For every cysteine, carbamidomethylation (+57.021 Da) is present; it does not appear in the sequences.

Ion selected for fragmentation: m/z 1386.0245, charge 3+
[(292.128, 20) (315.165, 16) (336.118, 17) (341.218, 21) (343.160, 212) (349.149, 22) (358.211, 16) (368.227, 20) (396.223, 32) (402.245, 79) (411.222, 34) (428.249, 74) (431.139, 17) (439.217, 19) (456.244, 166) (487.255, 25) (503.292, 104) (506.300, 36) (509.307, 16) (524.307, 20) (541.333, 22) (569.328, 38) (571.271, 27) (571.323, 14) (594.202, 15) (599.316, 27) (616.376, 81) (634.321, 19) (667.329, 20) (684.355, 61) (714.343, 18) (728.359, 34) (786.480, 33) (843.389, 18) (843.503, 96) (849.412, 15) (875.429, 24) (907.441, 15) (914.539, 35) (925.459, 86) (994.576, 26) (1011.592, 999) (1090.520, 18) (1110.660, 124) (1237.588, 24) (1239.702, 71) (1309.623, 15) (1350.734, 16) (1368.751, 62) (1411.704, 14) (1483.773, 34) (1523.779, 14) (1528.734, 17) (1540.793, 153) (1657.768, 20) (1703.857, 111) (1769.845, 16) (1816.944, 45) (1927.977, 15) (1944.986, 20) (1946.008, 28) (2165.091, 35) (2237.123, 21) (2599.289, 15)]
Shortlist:
1) IDNLIDPGSPFLEFSQFAGYQLYGDEEVPAGGIITGIGR, 0.99
PTMs: none
Precursor mass error: +1.0 ppm
Cleavages seen: 22 of 38
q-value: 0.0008
Order not fixed by the main ion series: I1-N3, P7-S9, P10-E13, F14-A18, G19-Y20, G32-I33, G36-R39
Assignments:
internal-YQ	292.128
a3	315.165
internal-YGD	336.118
internal-NLI	341.218
b3	343.160
internal-GYQ	349.149
internal-PFL	358.211
internal-PAGGI	396.223
y4	402.245
a4	428.249
internal-GDEE	431.139
b4-NH3	439.217
b4	456.244
internal-PFLE	487.255
y5	503.292
y11++	506.300
internal-PAGGII	509.307
a5	541.333
b5	569.328
internal-PGSPFL	599.316
y6	616.376
internal-PFLEF	634.321
b6-NH3	667.329
b6	684.355
y8	786.480
y9	843.503
b9-H2O	907.441
y10	914.539
b9	925.459
y11	1011.592
y12	1110.660
y13	1239.702
y14-H2O	1350.734
y14	1368.751
b13	1411.704
y15	1483.773
y16-NH3	1523.779
y16	1540.793
y17	1703.857
y18	1816.944
y19-NH3	1927.977
y19	1944.986
y21	2165.091

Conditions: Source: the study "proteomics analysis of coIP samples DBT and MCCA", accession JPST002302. This sample is of Mus musculus origin. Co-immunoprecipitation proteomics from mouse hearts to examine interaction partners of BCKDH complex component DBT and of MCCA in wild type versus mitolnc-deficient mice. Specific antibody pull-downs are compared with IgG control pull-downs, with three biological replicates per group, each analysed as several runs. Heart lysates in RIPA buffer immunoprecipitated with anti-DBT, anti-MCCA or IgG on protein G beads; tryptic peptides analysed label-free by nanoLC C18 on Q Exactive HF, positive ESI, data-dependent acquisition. The sample: genotype: wild type; treatment: anti-MCCA antibody pull-down. The digesting enzyme was trypsin. How were the ions fragmented? By HCD.